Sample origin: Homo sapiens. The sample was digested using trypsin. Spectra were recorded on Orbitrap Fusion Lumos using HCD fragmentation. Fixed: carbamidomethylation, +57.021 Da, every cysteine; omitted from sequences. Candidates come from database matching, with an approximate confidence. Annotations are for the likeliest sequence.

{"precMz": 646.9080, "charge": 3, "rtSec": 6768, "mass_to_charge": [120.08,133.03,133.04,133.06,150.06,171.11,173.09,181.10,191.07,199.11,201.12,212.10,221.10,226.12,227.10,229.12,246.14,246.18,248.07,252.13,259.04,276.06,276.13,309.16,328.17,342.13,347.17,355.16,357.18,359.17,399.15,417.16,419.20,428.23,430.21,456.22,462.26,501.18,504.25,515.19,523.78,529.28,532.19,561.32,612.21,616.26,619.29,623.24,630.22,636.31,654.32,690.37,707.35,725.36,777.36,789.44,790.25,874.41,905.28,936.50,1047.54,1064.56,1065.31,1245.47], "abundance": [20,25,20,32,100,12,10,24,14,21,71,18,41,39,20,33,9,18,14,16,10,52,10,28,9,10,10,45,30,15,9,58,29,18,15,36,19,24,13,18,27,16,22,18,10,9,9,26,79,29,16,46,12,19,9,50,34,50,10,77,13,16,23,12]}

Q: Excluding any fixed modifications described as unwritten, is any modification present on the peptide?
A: No, none to report.

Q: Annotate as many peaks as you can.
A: imm. F at 120.08, imm. C(cam) at 133.04, y1 at 150.06, y2 at 221.10, a2 at 248.07, b2 at 276.06, internal PPN at 309.16, internal PQE at 355.16, internal PNF at 359.17, y4 at 419.20, internal PPNF at 456.22, b4 at 501.18, internal CPQE at 515.19, b5-H2O at 612.21, b5 at 630.22, internal PPNFPT at 654.32, y7 at 777.36, b6 at 790.25, y8 at 874.41, b7 at 905.28, b8 at 1065.31

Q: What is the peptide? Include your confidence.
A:
1. DCPQECDCPPNFPTAM - 99%

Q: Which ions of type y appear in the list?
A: y1, y2, y4, y7 and y8.

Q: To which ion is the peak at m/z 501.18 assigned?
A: The peak at m/z 501.18 is assigned to b4, which represents the first 4 residues (DCPQ), charge 1+.

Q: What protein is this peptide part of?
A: Fibromodulin (FMOD, Q06828), residues 75 to 90.